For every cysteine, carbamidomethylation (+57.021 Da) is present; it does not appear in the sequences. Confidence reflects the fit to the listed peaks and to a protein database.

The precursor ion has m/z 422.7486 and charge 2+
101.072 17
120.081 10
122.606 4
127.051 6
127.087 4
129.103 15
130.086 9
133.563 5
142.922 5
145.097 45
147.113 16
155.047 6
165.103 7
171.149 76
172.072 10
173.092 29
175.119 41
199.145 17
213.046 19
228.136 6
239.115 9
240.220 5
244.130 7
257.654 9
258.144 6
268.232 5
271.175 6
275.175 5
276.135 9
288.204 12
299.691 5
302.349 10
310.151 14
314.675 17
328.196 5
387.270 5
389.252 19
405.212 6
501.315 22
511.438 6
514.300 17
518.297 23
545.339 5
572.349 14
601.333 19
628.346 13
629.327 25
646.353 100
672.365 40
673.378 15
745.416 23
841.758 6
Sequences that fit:
  VVQETIR: high, 99%
Modified residues: none
Formula: C36H65N11O12
Error: +1.5 ppm
Intensity explained: 48%
Bond coverage: 6 of 6
Protein match: Metal resistance protein YCF1 (YCF1, P39109)
Position in protein: 1447-1453
Species: Saccharomyces cerevisiae
Precursor neutral mass: 843.483 Da
Fragment ions:
101.072  immonium Q
171.149  a2
175.119  y1
199.145  b2
228.136  int(VQ)
271.175  y2-NH3
288.204  y2
314.675  y5-H2O++
389.252  y3
518.297  y4
628.346  y5-H2O
629.327  y5-NH3
646.353  y5
745.416  y6

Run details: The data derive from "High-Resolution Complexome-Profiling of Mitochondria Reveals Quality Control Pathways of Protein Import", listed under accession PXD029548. Sample origin: Saccharomyces cerevisiae. Sample conditions: material: isolated mitochondria; extract: digitonin-solubilised protein complexes, blue native gel slice; fraction: gel slice 113. Protein cleavage by trypsin. The measurements were made on Orbitrap Exploris 480.